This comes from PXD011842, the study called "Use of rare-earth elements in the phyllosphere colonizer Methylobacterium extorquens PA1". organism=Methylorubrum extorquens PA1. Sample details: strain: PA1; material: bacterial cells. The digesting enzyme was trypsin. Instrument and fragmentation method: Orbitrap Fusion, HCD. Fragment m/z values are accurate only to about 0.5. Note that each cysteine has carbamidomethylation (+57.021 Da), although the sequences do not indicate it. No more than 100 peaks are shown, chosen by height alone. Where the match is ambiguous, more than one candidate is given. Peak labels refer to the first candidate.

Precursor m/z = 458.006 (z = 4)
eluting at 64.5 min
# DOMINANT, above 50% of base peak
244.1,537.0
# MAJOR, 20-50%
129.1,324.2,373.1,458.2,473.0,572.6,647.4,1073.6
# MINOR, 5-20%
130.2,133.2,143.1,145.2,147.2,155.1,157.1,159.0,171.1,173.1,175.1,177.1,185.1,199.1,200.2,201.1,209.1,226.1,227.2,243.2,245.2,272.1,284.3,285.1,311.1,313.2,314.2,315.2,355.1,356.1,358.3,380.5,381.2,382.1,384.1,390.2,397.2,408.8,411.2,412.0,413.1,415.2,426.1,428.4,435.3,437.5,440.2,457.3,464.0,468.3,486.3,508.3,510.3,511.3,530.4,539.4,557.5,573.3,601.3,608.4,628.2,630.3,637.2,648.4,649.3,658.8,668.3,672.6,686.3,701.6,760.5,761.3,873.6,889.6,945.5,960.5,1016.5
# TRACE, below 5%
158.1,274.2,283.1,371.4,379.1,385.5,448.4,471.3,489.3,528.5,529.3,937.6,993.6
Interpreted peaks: y1 +R at 175.1 | y2 +V at 274.2 | y3 +H at 411.2 | y4 +V at 510.3 | y5 +H at 647.4 | y5^2+ at 324.2 | y6 +I at 760.5 | y7 +L at 873.6 | y7^2+ at 437.5 | y8^2+ +A at 473.0 | y9^2+ +A at 508.3 | y10^2+ +G at 537.0 | y11^2+ +A at 572.6 | y11^3+ at 382.1 | b2 +TA at 173.1 | b3 +A at 244.1 | b4 +E at 373.1 | b5 +I at 486.3 | b7 +AE at 686.3 | y1-H2O at 157.1 | y5-NH3 at 630.3 | b2-H2O at 155.1 | b3-H2O at 226.1 | b4-H2O at 355.1 | b5-H2O at 468.3 | b7-H2O at 668.3 | y5 M+1 at 648.4 | y6 M+1 at 761.3
Potential peptides:
1. TAAEIAEAGAALIHVHVR (99%)
Modifications: none | Chemical formula: C80H133N25O24 | Monoisotopic mass: 1827.9955 Da | Cleavages seen: 15 of 17